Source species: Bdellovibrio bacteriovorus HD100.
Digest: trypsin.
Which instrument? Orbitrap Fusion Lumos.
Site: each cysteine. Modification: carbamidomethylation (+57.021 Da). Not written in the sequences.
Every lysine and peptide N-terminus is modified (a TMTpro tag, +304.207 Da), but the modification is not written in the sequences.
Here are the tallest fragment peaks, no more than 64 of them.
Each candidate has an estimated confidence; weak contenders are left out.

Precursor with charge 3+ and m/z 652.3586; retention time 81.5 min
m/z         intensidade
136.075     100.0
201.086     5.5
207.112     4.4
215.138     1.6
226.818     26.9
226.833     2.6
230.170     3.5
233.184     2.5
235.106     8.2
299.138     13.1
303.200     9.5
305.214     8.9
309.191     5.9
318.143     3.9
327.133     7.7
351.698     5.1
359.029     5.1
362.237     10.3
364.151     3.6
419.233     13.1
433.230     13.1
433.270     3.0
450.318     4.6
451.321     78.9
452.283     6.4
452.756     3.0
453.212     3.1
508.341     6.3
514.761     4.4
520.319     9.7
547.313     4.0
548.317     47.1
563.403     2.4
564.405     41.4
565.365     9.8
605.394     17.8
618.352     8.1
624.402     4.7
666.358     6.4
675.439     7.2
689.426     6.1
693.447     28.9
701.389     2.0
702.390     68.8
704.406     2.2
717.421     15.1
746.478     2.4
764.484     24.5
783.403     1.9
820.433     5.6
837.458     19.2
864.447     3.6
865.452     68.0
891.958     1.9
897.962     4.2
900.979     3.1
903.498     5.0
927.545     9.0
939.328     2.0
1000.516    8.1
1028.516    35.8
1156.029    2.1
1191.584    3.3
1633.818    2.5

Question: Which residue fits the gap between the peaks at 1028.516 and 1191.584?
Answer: Gap 163.068: tyrosine (Y), residue mass 163.063.

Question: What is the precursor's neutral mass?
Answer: Multiplying (m/z − 1.00728) by 3 gives a neutral mass of 1954.054 Da.

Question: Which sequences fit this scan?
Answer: GWPGYYYAELK (0.99)

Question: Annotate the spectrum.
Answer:
  136.075 immonium Y
  201.086 AE internal
  207.112 YA-CO internal
  235.106 YA internal
  299.138 YY-CO internal
  305.214 tag ion
  318.143 PGY internal
  327.133 YY internal
  362.237 b1
  364.151 YAE internal
  451.321 y1
  520.319 a2
  548.317 b2
  564.405 y2
  675.439 y3-H2O
  693.447 y3
  702.390 b4
  746.478 y4-H2O
  764.484 y4
  837.458 a5
  865.452 b5
  927.545 y5
  1000.516 a6
  1028.516 b6
  1191.584 b7